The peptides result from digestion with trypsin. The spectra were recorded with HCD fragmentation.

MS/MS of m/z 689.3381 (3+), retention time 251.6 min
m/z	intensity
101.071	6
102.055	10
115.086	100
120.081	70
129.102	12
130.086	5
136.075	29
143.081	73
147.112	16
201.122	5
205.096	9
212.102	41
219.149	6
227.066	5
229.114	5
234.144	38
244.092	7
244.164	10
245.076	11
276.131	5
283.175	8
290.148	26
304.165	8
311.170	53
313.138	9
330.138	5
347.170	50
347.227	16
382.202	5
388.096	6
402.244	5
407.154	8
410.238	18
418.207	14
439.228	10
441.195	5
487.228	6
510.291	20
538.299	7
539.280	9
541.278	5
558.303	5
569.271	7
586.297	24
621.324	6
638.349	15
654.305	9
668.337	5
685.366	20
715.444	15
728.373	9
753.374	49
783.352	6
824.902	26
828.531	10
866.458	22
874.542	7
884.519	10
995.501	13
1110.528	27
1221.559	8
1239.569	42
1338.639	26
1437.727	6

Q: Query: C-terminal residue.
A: K, that is, lysine.

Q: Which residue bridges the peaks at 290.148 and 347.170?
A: Gap 57.022: glycine (G), residue mass 57.021.

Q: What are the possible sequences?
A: (+43.01)-VFGAPNVVEDEIDQYLSK
Confidence: 0.99

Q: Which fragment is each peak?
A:
| m/z | ion |
|---|---|
| 115.086 | a1 |
| 143.081 | b1 |
| 120.081 | immonium F |
| 311.170 | internal-PNV |
| 347.170 | b3 |
| 753.374 | y6 |
| 1239.569 | y10 |
| 212.102 | internal-PN |
| 234.144 | y2 |
| 136.075 | immonium Y |
| 1110.528 | y9 |
| 824.902 | y14++ |
| 290.148 | b2 |
| 1338.639 | y11 |
| 866.458 | y7 |
| 510.291 | y4 |
| 410.238 | internal-PNVV |
| 147.112 | y1 |
| 347.227 | y3 |
| 638.349 | y5 |
| 418.207 | b4 |
| 995.501 | y8 |
| 129.102 | y1-H2O |
| 245.076 | internal-ED |
| 102.055 | immonium E |
| 728.373 | b7 |
| 205.096 | internal-FG |
| 539.280 | internal-PNVVE |
| 654.305 | internal-PNVVED |
| 407.154 | internal-DQY |
| 1221.559 | y10-H2O |
| 244.092 | internal-DQ |
| 621.324 | y5-NH3 |
| 101.071 | immonium Q |
| 201.122 | internal-LS |
| 276.131 | internal-FGA |
| 130.086 | y1-NH3 |
| 227.066 | internal-ED-H2O |

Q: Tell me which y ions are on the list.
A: y1, y2, y3, y4, y5, y6, y7, y8, y9, y10, y11 and y14.